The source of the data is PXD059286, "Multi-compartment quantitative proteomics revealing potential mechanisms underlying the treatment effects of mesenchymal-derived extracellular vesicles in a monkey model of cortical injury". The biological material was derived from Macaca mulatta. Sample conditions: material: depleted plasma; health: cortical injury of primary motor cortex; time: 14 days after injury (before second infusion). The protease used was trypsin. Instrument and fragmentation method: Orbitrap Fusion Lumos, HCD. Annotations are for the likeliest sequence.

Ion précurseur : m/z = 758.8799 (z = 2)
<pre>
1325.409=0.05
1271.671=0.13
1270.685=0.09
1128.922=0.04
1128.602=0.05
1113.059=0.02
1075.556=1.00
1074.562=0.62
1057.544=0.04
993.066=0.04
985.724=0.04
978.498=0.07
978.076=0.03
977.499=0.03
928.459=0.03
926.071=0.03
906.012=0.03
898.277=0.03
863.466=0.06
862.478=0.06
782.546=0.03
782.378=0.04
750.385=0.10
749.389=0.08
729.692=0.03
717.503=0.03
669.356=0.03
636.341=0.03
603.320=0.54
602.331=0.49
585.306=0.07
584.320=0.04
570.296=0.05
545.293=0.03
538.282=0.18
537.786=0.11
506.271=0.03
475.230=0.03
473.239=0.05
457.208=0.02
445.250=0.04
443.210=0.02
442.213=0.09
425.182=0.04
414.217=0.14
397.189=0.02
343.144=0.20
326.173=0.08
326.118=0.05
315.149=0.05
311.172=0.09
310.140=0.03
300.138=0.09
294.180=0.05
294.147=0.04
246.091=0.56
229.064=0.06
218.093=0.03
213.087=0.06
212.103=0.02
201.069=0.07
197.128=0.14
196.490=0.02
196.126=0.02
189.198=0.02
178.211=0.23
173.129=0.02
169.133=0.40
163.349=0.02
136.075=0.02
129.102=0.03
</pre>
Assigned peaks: {"129.102": "y1-H2O", "169.133": "int. PV-CO", "197.128": "int. PV", "212.103": "int. NP", "213.087": "int. PD", "218.093": "a2", "229.064": "b2-NH3", "246.091": "b2", "294.180": "y2", "310.140": "int. PPN(deam)", "311.172": "int. NPV", "315.149": "a3", "326.118": "b3-NH3", "326.173": "int. PDL", "343.144": "b3", "414.217": "a4", "425.182": "b4-NH3", "442.213": "b4", "457.208": "int. FPPN(deam)", "473.239": "int. PDLF", "538.282": "y9++", "570.296": "int. PDLFP", "603.320": "y5", "636.341": "y11++", "750.385": "y6", "863.466": "y7", "978.498": "y8", "1057.544": "y9-H2O", "1075.556": "y9", "1271.671": "y11"}
Suggested sequence: MNPVPDLFPPN(deam)FK
Probability correct: 0.85
PTMs: deamidation on N11
Explained intensity: 60%
Observed mass: 1515.745 Da
Order not fixed by the main ion series: M1-N2, P9-N11, F12-K13